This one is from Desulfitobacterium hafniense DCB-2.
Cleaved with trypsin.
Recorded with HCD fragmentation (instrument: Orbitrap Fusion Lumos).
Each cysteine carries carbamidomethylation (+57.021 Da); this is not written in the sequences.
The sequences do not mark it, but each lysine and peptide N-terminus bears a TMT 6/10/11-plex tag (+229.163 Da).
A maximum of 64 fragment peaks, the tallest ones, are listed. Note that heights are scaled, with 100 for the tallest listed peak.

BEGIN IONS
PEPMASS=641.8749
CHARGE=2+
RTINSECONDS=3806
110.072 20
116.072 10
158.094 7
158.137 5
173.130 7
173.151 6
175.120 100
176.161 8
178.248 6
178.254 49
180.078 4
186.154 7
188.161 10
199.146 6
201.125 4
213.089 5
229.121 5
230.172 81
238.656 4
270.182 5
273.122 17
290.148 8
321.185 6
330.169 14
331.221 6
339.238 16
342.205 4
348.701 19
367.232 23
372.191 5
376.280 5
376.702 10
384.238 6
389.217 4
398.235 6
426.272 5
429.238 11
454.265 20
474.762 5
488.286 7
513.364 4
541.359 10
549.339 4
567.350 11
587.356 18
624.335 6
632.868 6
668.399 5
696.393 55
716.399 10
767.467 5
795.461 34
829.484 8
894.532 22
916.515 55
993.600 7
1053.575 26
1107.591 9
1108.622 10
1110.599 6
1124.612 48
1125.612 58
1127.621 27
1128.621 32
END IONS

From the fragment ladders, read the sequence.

In neutral form, the 2+ precursor at m/z 641.8749 has a mass of 1281.735 Da.

y ions, from the C-terminus, starting at water plus a proton (19.018):
y1 175.120: +156.102 = R
y2 290.148: +115.028 = D
y3 389.217: +99.069 = V
y4 488.286: +99.069 = V
y5 587.356: +99.070 = V
y6 716.399: +129.043 = E
y7 829.484: +113.085 = L/I
y8 916.515: +87.031 = S
The last y ion falls 366.23 short of MH+, which corresponds to H with the terminal +229.16

From the N-terminus, the b series, with one proton (1.007) as its origin:
b1 367.232: +366.225 = H with the terminal +229.16
b2 454.265: +87.033 = S
b3 567.350: +113.085 = L/I
b4 696.393: +129.043 = E
b5 795.461: +99.068 = V
b6 894.532: +99.071 = V
b7 993.600: +99.068 = V
b8 1108.622: +115.022 = D
Last b ion to whole peptide (MH+, less water): 156.11 = R

The matching peptide is HSIEVVVDR; 1281.724 Da is its calculated mass. The mass differences alone cannot distinguish L from I.

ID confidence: confident
Explained peaks:
110.07 immonium H
158.09 y(1)-NH3
173.13 internal SI-CO
175.12 y(1)
199.15 internal VV
201.13 internal SI
229.12 internal EV
230.17 cleaved tag
273.12 y(2)-NH3
290.15 y(2)
330.17 internal SIE
339.24 a(1)
342.21 internal IEV
348.70 b(4)²⁺
367.23 b(1)
372.19 y(3)-NH3
389.22 y(3)
398.24 b(5)²⁺
426.27 a(2)
429.24 internal SIEV
454.27 b(2)
488.29 y(4)
549.34 b(3)-H2O
567.35 b(3)
587.36 y(5)
632.87 precursor-H2O²⁺
668.40 a(4)
696.39 b(4)
716.40 y(6)
767.47 a(5)
795.46 b(5)
829.48 y(7)
894.53 b(6)
916.52 y(8)
993.60 b(7)
1108.62 b(8)